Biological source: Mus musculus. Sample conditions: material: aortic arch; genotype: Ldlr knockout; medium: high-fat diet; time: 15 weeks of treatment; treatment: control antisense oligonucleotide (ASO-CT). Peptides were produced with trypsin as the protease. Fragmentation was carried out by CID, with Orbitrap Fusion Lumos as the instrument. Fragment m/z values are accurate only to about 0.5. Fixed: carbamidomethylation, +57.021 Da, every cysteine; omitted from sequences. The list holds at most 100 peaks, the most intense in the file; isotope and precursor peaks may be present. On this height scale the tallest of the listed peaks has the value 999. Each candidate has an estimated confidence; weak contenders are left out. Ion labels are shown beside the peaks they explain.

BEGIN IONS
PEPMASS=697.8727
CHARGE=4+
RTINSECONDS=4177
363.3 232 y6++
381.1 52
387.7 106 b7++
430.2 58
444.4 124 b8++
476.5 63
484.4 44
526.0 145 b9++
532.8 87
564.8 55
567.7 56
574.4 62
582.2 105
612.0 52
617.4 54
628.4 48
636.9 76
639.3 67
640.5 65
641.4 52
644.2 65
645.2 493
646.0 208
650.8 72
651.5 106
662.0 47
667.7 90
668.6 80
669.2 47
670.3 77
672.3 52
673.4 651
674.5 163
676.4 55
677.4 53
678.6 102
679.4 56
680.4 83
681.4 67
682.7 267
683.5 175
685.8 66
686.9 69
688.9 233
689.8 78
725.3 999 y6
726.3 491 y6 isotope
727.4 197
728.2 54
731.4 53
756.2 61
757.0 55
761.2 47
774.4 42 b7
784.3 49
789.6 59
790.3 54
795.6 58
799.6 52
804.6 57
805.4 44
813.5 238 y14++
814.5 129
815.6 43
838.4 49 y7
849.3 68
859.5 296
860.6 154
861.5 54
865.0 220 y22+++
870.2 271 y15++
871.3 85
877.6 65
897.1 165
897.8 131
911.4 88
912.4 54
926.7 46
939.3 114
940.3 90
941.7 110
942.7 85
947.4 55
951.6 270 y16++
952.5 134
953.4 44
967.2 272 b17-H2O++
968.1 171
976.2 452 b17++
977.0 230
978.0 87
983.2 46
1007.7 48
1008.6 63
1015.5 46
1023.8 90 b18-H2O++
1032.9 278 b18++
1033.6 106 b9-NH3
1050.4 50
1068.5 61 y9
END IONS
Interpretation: VPQAIHQLYLDSNKIETIPNGYFK
Probability correct: 99%
PTMs: none
Formula: C129H198N32O37
Calculated monoisotopic mass: 2787.4596 Da
Mass error: +0.8 ppm
Matched intensity: 36%
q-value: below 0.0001
Protein match: Prolargin (Prelp, Q9JK53)
Protein positions: 236-259
Protein's organism: Mus musculus
Observed mass: 2787.462 Da